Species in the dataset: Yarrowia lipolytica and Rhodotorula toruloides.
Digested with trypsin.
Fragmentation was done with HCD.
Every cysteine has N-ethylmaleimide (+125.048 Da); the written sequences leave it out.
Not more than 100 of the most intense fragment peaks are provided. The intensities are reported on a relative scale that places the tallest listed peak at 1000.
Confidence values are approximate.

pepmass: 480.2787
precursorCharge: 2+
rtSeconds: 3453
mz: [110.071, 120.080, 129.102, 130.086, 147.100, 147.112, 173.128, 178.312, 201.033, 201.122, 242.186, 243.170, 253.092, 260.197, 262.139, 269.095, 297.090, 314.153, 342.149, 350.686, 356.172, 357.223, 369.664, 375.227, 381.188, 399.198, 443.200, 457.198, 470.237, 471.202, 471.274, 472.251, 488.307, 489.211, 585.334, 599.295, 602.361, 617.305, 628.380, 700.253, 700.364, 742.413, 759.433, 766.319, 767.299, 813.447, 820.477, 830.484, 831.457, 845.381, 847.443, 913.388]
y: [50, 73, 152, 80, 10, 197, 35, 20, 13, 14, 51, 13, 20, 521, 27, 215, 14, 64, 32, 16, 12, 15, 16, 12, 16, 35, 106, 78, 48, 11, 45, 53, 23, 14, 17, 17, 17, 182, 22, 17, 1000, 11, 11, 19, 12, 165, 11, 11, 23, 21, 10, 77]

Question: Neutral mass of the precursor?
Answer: Result 958.543 Da; calc: (m/z − 1.00728) × 2.

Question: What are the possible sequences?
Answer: SIRDLDLK, probability 0.99

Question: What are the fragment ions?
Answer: 147.11 is y1 +K; 260.20 is y2 +L; 375.23 is y3 +D; 488.31 is y4 +L; 759.43 is y6 +RD; 201.12 is b2 +SI; 357.22 is b3 +R; 472.25 is b4 +D; 585.33 is b5 +L; 700.36 is b6 +D; 350.69 is b6++; 813.45 is b7 +L; 129.10 is y1-H2O; 130.09 is y1-NH3; 242.19 is y2-H2O; 243.17 is y2-NH3; 742.41 is y6-NH3; 173.13 is a2; 471.27 is precursor-H2O++